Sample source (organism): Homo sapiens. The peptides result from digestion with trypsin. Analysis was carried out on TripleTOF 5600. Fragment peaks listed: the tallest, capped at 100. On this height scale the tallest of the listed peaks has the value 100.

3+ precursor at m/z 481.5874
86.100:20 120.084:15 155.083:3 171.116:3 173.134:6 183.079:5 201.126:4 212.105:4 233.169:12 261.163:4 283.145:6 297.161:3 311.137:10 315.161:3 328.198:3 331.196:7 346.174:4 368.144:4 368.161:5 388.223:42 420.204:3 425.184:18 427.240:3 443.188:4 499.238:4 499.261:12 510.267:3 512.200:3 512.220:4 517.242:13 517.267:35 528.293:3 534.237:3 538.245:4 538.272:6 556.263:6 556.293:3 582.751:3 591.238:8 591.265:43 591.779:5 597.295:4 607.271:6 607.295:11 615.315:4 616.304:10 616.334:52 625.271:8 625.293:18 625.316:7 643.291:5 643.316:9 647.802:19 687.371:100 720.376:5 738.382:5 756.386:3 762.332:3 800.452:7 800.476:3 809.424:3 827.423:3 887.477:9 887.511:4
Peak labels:
y7 687.371
y6 616.334
y4 388.223
y5 517.267
b8-H2O 625.293
b6-H2O 425.184
y5-H2O 499.261
b4-H2O 311.137
b8 643.316
y9 887.477
y3 331.196
y8 800.452
b7 556.263
b7-H2O 538.272
b5-H2O 368.161
b2-H2O 183.079
b9-H2O 738.382
b6 443.188
b10-H2O 809.424
b10 827.423
internal GP 155.083
b9 756.386
Ranking:
#1 EAGAGGLSIAVEGPSK (confidence 99%)
Calculated monoisotopic mass: 1441.7413 Da
Mass error: -0.6 ppm
Precursor neutral mass: 1441.740 Da